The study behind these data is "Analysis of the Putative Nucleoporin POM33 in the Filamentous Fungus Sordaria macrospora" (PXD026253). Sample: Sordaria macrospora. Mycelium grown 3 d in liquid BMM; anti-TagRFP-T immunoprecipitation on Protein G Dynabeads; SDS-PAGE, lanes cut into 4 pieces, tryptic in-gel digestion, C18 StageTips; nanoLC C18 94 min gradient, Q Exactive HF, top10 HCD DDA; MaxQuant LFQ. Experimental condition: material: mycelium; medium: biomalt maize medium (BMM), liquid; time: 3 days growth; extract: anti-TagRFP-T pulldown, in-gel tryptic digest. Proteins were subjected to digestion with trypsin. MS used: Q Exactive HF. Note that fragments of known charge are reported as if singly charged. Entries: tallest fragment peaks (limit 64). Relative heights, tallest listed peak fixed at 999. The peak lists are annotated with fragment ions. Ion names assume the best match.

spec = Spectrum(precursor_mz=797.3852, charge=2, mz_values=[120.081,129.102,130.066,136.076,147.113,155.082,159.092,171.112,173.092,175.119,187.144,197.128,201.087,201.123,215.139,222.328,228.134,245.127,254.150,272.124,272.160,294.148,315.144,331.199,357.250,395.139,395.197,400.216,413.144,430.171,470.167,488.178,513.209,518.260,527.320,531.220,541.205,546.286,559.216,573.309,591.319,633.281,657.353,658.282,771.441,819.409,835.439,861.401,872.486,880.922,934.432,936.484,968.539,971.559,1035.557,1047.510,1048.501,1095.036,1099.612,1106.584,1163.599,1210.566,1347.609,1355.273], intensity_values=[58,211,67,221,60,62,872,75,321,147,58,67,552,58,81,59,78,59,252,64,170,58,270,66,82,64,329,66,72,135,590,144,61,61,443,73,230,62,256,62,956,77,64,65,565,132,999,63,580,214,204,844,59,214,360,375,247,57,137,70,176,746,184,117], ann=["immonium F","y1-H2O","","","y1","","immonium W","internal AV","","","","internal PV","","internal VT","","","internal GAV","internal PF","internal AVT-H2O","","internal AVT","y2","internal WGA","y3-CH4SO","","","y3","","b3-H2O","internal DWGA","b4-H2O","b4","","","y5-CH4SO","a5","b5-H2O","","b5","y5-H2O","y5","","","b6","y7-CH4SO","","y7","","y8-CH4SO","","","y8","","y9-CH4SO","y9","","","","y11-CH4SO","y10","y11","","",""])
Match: EDWGAVTPFPVTM[+15.9949]K
Certainty: 99%
Modifications: oxidation on M13
Elemental formula: C73H108N16O22S
Theoretical neutral mass: 1592.7545 Da
Mass error: +0.9 ppm
Matched intensity: 68%
Bonds covered: 9 of 13
Source protein: Linoleate diol synthase (SMACR_09193, A0A8S9A3N1)
Location: 1113-1126
Species: Sordaria macrospora